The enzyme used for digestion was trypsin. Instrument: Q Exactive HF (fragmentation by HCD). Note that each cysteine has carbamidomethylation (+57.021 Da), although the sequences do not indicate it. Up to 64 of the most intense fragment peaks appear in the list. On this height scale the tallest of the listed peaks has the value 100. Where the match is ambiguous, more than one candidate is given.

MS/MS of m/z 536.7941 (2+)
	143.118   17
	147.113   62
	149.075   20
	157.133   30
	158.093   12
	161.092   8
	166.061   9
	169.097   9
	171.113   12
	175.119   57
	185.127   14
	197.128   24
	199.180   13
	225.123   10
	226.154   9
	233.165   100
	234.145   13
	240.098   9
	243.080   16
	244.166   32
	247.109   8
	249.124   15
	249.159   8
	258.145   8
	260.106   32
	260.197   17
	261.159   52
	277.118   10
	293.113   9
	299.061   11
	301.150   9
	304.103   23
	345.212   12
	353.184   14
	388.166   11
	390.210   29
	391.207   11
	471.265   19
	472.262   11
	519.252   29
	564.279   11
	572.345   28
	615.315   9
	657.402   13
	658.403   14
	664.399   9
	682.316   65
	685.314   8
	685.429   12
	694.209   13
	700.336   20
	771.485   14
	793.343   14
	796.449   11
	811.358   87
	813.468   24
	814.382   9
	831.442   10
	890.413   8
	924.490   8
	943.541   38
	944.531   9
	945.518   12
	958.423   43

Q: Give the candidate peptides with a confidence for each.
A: MQQLGAVTPK (very strong)

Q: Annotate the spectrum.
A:
- y1, 147.113
- y2, 244.166
- y3, 345.212
- y6, 572.345
- y7, 685.429
- b2, 260.106
- b3, 388.166
- y2-H2O, 226.154
- y5-H2O++, 249.159
- y8-NH3, 796.449
- b2-NH3, 243.080
Apparently also in the isolation window: IFEYESQR [z=2] - y1 175.119, b2 261.159, y3 390.210, y4 519.252, y5 682.316, y6 811.358, y7 958.423